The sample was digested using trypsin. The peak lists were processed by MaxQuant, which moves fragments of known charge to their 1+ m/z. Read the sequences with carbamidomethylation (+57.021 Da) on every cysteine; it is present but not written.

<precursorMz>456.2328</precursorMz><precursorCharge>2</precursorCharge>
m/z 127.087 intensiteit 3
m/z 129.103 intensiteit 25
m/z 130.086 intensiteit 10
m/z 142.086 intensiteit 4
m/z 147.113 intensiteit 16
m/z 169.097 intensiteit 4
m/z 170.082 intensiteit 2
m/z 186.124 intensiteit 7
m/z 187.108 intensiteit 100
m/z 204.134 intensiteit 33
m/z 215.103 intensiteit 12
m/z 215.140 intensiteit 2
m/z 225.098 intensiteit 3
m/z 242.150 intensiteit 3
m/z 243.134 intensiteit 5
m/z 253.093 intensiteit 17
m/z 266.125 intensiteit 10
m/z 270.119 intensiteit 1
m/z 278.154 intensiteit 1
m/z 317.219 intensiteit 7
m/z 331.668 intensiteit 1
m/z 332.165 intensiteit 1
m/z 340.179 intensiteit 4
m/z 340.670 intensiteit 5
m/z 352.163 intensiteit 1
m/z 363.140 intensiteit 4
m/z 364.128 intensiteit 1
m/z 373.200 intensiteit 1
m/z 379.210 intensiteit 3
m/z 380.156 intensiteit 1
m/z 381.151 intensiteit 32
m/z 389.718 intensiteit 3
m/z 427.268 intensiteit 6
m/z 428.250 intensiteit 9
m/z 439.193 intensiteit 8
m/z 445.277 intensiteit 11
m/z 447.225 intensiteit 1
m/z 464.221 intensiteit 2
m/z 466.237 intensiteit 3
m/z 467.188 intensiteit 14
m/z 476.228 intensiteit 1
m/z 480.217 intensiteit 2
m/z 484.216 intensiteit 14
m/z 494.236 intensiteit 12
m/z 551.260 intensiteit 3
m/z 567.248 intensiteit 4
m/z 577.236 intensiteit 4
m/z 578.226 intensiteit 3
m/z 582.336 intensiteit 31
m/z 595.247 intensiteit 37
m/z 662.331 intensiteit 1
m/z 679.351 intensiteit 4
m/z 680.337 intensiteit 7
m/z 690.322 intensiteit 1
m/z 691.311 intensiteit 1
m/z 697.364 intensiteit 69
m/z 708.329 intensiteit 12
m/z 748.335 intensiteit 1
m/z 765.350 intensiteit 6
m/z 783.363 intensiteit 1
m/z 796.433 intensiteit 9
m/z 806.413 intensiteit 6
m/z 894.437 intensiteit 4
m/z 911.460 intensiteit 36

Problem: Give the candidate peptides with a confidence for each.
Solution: DVDHQIGK
Estimated confidence: 99%

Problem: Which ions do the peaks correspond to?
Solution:
147.11: y1
204.13: y2
317.22: y3
445.28: y4
582.34: y5
697.36: y6
796.43: y7
215.10: b2
467.19: b4
595.25: b5
708.33: b6
765.35: b7
129.10: y1-H2O
130.09: y1-NH3
186.12: y2-H2O
427.27: y4-H2O
428.25: y4-NH3
679.35: y6-H2O
680.34: y6-NH3
340.18: y6-H2O(2+)
340.67: y6-NH3(2+)
389.72: y7-H2O(2+)
577.24: b5-H2O
578.23: b5-NH3
690.32: b6-H2O
691.31: b6-NH3
187.11: a2
439.19: a4
447.23: precursor-H2O(2+)
911.46: precursor
225.10: internal-DH-CO
242.15: internal-QI
253.09: internal-DH
266.13: internal-HQ
352.16: internal-VDH
379.21: internal-HQI
381.15: internal-DHQ
480.22: internal-VDHQ
494.24: internal-DHQI

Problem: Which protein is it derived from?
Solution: T-complex protein 1 subunit epsilon (LOC113504153, A0A7E5WP28, Trichoplusia ni), residues 83 to 90.

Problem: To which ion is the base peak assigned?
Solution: The peak at m/z 187.108 is assigned to a2, which represents the first 2 residues (DV), charge 1+, minus CO.

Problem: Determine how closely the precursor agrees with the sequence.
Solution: Theoretical m/z 456.2327; mass error +0.2 ppm.

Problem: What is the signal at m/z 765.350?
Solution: m/z 765.350 is labelled b7, which refers to the first 7 residues (DVDHQIG), charge 1+.